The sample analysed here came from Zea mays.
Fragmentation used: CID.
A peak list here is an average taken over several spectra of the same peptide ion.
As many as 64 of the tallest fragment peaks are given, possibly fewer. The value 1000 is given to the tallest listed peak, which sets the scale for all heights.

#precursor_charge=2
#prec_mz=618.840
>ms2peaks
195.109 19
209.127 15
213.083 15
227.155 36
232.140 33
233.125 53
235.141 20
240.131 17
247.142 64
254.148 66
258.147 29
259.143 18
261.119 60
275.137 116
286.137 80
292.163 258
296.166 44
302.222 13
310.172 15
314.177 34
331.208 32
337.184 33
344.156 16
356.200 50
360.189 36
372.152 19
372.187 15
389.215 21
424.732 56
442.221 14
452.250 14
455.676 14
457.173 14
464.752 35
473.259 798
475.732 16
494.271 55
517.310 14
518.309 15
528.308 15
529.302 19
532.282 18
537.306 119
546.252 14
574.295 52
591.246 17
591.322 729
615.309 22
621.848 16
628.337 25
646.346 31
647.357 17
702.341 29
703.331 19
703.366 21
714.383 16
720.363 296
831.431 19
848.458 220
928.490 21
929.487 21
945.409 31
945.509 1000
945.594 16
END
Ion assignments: [(232.140, "y2 +GR"), (331.208, "y3 +V"), (494.271, "y4 +Y"), (591.322, "y5 +P"), (296.166, "y5(2+)"), (720.363, "y6 +E"), (848.458, "y7 +K"), (424.732, "y7(2+)"), (945.509, "y8 +P"), (473.259, "y8(2+)"), (537.306, "y9(2+) +K"), (292.163, "b2 +YK"), (389.215, "b3 +P"), (517.310, "b4 +K"), (646.346, "b5 +E"), (314.177, "y3-NH3"), (574.295, "y5-NH3"), (703.331, "y6-NH3"), (831.431, "y7-NH3"), (928.490, "y8-NH3"), (275.137, "b2-NH3"), (372.187, "b3-NH3"), (628.337, "b5-H2O"), (233.125, "int. PY-CO"), (240.131, "int. KE-H2O"), (258.147, "int. KE"), (261.119, "int. PY"), (360.189, "int. PYV"), (452.250, "int. PKEP"), (615.309, "int. PKEPY"), (714.383, "int. PKEPYV"), (647.357, "b5 isotope"), (929.487, "y8-NH3 isotope")]
First choice: YKPKEPYVGR, 0.99
Modified residues: none
Calculated monoisotopic mass: 1235.6663 Da
Bonds covered: 8 of 9
Order not fixed by the main ion series: G9-R10